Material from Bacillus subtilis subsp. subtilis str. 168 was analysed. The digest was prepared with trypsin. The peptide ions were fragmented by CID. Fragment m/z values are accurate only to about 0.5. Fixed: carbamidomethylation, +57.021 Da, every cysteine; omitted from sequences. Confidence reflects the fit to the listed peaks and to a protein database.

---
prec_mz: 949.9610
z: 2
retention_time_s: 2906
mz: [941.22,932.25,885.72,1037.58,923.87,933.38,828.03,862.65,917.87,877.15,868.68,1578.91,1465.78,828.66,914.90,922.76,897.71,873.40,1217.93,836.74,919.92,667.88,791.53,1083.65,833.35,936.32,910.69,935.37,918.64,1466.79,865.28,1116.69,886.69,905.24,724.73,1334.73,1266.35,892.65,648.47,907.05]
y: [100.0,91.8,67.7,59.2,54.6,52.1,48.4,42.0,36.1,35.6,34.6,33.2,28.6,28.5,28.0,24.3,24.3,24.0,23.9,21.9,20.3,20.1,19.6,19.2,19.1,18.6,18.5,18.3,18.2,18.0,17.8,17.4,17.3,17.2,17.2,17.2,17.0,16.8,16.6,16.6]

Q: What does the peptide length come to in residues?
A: It has 16 residues.

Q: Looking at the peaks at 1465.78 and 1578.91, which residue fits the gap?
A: The observed gap, 113.13, agrees with the residue mass of leucine or isoleucine (L/I), 113.08.

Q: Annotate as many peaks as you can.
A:
m/z 648.47: y6
m/z 791.53: b6
m/z 828.03: y14^2
m/z 862.65: y8
m/z 877.15: b15^2
m/z 885.72: y15^2
m/z 941.22: prec-H2O^2
m/z 1037.58: b8
m/z 1334.73: b11-H2O
m/z 1465.78: b12
m/z 1466.79: b12 13C
m/z 1578.91: b13

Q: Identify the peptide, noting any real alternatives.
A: EDRNFEMDTLTLLSSK [near certain, 99%]

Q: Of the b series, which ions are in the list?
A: b6, b8, b12, b13 and b15.

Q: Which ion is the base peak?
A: m/z 941.22 represents prec-H2O^2, namely the whole peptide after loss of water.

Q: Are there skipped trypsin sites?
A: No cut occurred after R3, so the count is 1.